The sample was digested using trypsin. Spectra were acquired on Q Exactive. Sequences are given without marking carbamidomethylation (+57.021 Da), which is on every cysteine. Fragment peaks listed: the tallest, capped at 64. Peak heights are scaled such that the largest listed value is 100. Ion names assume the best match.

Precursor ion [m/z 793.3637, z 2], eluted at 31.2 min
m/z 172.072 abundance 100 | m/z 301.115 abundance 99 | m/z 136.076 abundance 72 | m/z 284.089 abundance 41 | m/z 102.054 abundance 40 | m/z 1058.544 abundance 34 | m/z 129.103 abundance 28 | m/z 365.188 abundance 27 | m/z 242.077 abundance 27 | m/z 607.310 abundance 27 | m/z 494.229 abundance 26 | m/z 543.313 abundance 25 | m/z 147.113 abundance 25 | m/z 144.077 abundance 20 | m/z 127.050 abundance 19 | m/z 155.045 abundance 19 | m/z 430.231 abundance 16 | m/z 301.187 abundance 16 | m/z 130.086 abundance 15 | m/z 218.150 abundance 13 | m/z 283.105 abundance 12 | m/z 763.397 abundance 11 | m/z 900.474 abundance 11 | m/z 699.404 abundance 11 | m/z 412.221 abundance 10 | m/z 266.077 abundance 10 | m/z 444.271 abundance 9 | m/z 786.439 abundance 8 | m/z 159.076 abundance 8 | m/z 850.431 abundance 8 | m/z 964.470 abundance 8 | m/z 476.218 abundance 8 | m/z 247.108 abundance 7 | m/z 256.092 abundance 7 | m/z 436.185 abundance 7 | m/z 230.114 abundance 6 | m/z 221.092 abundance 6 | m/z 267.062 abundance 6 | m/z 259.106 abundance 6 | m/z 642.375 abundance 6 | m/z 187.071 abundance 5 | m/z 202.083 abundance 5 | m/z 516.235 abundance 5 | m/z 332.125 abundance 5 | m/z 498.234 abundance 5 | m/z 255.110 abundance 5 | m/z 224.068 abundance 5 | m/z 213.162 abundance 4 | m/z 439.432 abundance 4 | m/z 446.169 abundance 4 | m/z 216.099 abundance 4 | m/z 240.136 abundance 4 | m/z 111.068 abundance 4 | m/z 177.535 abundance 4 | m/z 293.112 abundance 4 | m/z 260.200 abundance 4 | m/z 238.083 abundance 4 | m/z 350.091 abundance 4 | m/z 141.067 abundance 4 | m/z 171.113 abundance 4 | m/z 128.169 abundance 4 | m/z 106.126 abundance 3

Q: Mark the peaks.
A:
- 147.11: y1 +K
- 218.15: y2 +A
- 365.19: y3 +M(+15.99)
- 494.23: y4 +E
- 607.31: y5 +I
- 763.40: y7 +GV
- 850.43: y8 +S
- 964.47: y9 +N
- 172.07: b2 +NG
- 301.12: b3 +E
- 129.10: y1-18
- 130.09: y1-17
- 301.19: y3-64
- 430.23: y4-64
- 476.22: y4-18
- 543.31: y5-64
- 699.40: y7-64
- 786.44: y8-64
- 900.47: y9-64
- 1058.54: y11-64
- 155.05: b2-17
- 283.11: b3-18
- 284.09: b3-17
- 446.17: b4-18
- 144.08: a2
- 141.07: internal GT-18
- 159.08: internal GT
- 187.07: internal GE
- 202.08: internal NS
- 213.16: internal VI
- 216.10: internal TN
- 221.09: internal YG
- 259.11: internal NSG
- 293.11: internal EY
- 436.19: internal YGTN
- 102.05: imm E
- 136.08: imm Y

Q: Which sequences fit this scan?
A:
- NGEYGTNSGVIEM(+15.99)AK (confidence 0.99)